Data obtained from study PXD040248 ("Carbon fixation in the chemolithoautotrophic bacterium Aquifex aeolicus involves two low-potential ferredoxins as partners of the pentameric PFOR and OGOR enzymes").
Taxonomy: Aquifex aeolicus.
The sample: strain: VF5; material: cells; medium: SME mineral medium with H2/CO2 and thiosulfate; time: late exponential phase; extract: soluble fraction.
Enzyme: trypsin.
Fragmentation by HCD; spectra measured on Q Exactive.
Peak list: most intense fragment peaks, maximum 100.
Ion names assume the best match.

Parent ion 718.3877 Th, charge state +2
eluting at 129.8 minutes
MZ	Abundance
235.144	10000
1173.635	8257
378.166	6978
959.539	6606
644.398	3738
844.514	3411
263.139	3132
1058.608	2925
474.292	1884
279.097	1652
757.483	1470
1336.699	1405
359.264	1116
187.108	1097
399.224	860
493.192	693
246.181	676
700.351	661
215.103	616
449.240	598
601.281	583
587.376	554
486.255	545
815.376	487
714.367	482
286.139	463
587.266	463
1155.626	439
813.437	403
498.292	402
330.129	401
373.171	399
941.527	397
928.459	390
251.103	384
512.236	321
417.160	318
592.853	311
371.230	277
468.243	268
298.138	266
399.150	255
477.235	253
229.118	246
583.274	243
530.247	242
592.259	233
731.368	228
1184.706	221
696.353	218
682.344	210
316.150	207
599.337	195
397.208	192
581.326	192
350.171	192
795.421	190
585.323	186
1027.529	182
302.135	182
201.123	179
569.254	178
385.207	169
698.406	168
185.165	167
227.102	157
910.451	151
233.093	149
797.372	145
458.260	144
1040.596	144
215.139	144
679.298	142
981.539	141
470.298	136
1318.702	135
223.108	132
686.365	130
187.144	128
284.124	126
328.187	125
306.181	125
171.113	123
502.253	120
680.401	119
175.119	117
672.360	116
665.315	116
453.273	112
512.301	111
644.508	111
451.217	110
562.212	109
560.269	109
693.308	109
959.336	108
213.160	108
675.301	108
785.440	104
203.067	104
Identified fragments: 235.144 (a2), 1173.635 (y11), 378.166 (b3), 959.539 (y9), 644.398 (y6), 844.514 (y8), 263.139 (b2), 1058.608 (y10), 474.292 (y4), 279.097 (YD internal), 757.483 (y7), 1336.699 (y12), 359.264 (y3), 187.108 (DV-CO internal), 399.224 (LGID internal), 493.192 (YDVD internal), 246.181 (y2), 215.103 (DV internal), 449.240 (a4), 587.376 (y5), 286.139 (GID internal), 1155.626 (y11-H2O), 330.129 (DVD internal), 373.171 (DSLG internal), 941.527 (y9-H2O), 251.103 (YD-CO internal), 417.160 (DVDS internal), 371.230 (SLGI internal), 298.138 (DSL-H2O internal), 477.235 (b4), 229.118 (ID internal), 592.259 (b5), 316.150 (DSL internal), 350.171 (a3), 302.135 (VDS internal), 201.123 (SL internal), 185.165 (LV-CO internal), 1040.596 (y10-H2O), 679.298 (b6), 284.124 (VDS-H2O internal), 328.187 (DLV internal), 171.113 (LG internal), 213.160 (LV internal), 203.067 (DS internal)
Peptide call: VYDVDSLGIDLVK (0.99)
Modifications: none
Molecular formula: C65H106N14O22
Calculated mass: 1434.7606 Da
Mass error: +0.2 ppm
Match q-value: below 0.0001
Species: Aquifex aeolicus
Order taken from the database: V12-K13